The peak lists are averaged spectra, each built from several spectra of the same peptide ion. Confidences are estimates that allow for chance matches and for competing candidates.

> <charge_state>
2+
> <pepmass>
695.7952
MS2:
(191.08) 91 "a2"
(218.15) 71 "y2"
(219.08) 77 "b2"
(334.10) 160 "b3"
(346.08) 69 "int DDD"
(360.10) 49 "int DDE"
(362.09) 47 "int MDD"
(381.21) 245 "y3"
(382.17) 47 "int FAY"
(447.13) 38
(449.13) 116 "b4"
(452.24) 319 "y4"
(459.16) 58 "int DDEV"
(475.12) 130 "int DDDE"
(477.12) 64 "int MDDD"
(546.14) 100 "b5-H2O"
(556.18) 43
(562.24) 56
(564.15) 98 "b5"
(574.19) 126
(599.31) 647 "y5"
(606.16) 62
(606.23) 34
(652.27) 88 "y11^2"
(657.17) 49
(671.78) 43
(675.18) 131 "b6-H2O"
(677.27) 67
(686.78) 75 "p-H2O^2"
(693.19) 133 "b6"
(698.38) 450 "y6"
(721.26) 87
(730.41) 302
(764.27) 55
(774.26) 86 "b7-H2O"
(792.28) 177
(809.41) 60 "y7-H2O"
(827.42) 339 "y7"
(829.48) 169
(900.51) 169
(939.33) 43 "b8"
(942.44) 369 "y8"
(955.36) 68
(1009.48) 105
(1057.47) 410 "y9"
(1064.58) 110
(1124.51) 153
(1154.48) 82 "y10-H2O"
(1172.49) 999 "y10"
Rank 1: SMDDDEVFAYAK
Probability: 99%
Modifications: none
Chemical formula: C60H87N13O23S
Matched intensity: 75%
Cleavages seen: 10 of 11
Stretches of unproven order: A11-K12

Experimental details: The analysed material came from Zea mays. Peptide fragmentation: CID.